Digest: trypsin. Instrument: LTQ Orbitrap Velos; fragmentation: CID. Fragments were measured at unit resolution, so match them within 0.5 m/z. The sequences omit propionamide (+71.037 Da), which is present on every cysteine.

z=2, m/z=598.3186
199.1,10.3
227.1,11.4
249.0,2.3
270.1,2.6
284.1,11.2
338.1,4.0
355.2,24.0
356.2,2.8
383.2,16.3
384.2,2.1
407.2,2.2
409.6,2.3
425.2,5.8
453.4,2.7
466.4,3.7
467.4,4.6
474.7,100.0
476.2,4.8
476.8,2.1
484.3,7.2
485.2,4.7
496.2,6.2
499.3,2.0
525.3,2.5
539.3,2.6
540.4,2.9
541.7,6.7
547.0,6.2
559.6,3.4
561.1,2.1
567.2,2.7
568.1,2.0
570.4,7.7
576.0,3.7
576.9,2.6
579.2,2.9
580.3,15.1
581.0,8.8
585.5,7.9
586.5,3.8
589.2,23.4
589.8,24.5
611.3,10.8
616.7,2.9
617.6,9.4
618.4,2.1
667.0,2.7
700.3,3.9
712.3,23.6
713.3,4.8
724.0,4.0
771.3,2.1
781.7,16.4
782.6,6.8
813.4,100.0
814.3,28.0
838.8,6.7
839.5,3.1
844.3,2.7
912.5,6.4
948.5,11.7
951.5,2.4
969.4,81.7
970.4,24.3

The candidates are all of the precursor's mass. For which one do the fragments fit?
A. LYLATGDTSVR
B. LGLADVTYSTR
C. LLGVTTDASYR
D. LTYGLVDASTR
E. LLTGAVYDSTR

Option C. Ion matches (b and y): 2 for A, 4 for B, 19 for C, 2 for D and 4 for E.

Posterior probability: 99%
Identified fragments: 199.1 = a2, 227.1 = b2, 284.1 = b3, 338.1 = y2, 355.2 = a4, 383.2 = b4, 384.2 = b4 isotope, 425.2 = y3, 466.4 = b5-H2O, 484.3 = b5, 496.2 = y4, 585.5 = b6, 586.5 = b6 isotope, 589.2 = precursor-H2O^2, 611.3 = y5, 700.3 = b7, 712.3 = y6, 713.3 = y6 isotope, 771.3 = b8, 813.4 = y7, 814.3 = y7 isotope, 912.5 = y8, 951.5 = y9-H2O, 969.4 = y9, 970.4 = y9 isotope